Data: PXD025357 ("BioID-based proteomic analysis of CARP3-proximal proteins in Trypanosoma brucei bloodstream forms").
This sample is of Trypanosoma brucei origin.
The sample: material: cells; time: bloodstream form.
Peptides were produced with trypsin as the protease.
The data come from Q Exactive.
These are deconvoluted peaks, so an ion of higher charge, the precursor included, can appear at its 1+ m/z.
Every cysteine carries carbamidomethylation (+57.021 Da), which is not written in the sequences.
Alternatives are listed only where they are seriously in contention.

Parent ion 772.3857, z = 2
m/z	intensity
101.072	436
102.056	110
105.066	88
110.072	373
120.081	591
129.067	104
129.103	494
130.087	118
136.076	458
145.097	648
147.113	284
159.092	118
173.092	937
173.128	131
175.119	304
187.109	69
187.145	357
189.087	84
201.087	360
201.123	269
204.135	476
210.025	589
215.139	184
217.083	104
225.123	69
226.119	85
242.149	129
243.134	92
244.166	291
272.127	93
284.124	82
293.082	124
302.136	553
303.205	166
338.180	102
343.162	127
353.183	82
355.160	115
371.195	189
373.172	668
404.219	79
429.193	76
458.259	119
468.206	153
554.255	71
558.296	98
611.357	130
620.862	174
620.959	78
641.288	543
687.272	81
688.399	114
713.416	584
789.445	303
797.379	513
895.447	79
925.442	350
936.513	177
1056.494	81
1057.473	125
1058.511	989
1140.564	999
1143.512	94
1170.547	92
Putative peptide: TAEAIYDGASYVVGK
Chance of being right: 99%
Mods: none
Elemental formula: C69H106N16O24
Theoretical neutral mass: 1542.7566 Da
Mass error: +0.2 ppm
Observed mass: 1542.757 Da
Fragment ions: y10+ = 1058.511 | b2+ = 173.092 | b4+ = 373.172 | a2+ = 145.097 | b3+ = 302.136 | y1-H2O+ = 129.103 | y2+ = 204.135 | imm. Y = 136.076 | y1+ = 147.113 | y3+ = 303.205 | y1-NH3+ = 130.087 | b4-H2O+ = 355.160 | imm. E = 102.056 | internal AEA = 272.127 | b3-H2O+ = 284.124 | y9+ = 895.447 | y2-NH3+ = 187.109